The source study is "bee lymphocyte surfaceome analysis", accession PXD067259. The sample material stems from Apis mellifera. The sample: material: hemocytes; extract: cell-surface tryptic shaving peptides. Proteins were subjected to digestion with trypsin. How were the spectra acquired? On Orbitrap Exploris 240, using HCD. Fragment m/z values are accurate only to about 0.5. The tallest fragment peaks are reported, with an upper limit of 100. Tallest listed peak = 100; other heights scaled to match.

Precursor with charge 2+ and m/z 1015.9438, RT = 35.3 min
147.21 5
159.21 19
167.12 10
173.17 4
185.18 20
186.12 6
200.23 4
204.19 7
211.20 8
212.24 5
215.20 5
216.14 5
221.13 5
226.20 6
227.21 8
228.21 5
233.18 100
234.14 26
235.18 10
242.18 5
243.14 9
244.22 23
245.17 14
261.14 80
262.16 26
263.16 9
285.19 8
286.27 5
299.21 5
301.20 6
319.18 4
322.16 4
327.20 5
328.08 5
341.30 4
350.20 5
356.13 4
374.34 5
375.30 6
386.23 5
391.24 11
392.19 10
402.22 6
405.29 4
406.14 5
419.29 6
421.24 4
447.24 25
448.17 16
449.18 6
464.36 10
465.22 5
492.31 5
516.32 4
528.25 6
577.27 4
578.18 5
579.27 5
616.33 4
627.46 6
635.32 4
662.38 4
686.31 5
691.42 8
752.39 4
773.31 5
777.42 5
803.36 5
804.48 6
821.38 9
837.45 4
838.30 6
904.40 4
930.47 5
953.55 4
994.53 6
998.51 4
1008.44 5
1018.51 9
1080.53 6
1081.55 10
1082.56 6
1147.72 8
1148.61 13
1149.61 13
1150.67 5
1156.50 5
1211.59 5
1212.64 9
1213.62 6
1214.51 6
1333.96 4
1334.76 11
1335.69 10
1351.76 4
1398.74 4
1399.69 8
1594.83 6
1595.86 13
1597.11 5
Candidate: EMLPYWMSSSQYHM(ox)PK (0.99)
Modifications: oxidation on M14
Molecular formula: C91H131N21O26S3
Bonds covered: 9 of 15
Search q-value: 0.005
Stretches of unproven order: E1-M2, L3-W6
Explained peaks:
- 147.21: y1
- 159.21: Imm-W
- 226.20: y2-H2O
- 227.21: y2-NH3
- 233.18: a2
- 243.14: b2-H2O
- 244.22: y2
- 261.14: b2
- 356.13: b3-H2O
- 391.24: y3
- 528.25: y4
- 616.33: b5-H2O
- 691.42: y5
- 1080.53: y9
- 1211.59: y10
- 1212.64: b10
- 1213.62: b10 isotope